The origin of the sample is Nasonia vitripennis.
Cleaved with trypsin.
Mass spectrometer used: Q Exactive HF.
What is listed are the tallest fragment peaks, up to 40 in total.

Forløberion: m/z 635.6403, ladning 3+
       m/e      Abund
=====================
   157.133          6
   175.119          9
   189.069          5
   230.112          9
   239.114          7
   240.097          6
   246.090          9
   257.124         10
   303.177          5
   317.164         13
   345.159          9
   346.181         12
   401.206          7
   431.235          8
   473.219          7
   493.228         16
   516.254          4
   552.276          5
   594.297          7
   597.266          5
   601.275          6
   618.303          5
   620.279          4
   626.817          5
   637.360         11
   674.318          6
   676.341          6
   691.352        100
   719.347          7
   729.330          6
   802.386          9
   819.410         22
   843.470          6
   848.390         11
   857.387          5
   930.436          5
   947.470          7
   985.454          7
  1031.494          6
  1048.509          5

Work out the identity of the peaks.
- y5, 691.352
- y6, 819.410
- a4, 317.164
- y5++, 346.181
- int(QQ), 257.124
- int(QT), 230.112
- y6-NH3, 802.386
- b3, 246.090
- y1, 175.119
- b4, 345.159
- y3, 431.235
- y4, 594.297
- b5, 473.219
- y7, 947.470
- y8-NH3, 1031.494
- b6, 601.275
- b7, 729.330
- y5-NH3, 674.318
- y7-NH3, 930.436
- y8, 1048.509
- y2, 303.177
- b2, 189.069
- b8, 857.387
- y8-NH3++, 516.254

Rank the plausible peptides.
{"MGGVQQQQTQQPYQQR": 0.99}
Another precursor seems to contribute: TAIHEVMEQGR/2 at m/z 635.82, with b5 552.276, y5 620.279, y6 719.347, y7 848.390, y8 985.454